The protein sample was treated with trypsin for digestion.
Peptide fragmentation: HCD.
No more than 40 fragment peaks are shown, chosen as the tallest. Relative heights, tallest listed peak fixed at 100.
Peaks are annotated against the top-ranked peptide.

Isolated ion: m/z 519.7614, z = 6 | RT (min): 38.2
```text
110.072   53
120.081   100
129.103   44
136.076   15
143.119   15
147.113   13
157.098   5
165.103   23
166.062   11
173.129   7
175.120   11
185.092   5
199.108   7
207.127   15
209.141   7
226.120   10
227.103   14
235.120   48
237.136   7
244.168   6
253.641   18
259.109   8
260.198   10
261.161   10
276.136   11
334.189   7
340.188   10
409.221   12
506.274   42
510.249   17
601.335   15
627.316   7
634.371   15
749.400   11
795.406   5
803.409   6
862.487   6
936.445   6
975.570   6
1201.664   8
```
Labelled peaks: 110.072 (H immonium), 120.081 (F immonium), 157.098 (internal-PS-CO), 175.120 (y1), 185.092 (internal-PS), 199.108 (internal-PE-CO), 207.127 (internal-PH-CO), 209.141 (internal-HV-CO), 226.120 (internal-QP), 227.103 (internal-PE), 235.120 (internal-PH), 237.136 (internal-HV), 253.641 (y4^2), 259.109 (b2-NH3), 276.136 (b2), 334.189 (internal-PHV), 340.188 (internal-PEL), 409.221 (y3), 506.274 (y4), 510.249 (b4), 601.335 (y10^2), 634.371 (y5), 749.400 (y6), 803.409 (y20^3), 862.487 (y7), 975.570 (y8), 1201.664 (y10)
Candidates, best first:
#1 FQPHVPSFFHHETSPHPELIDKPSFR 90%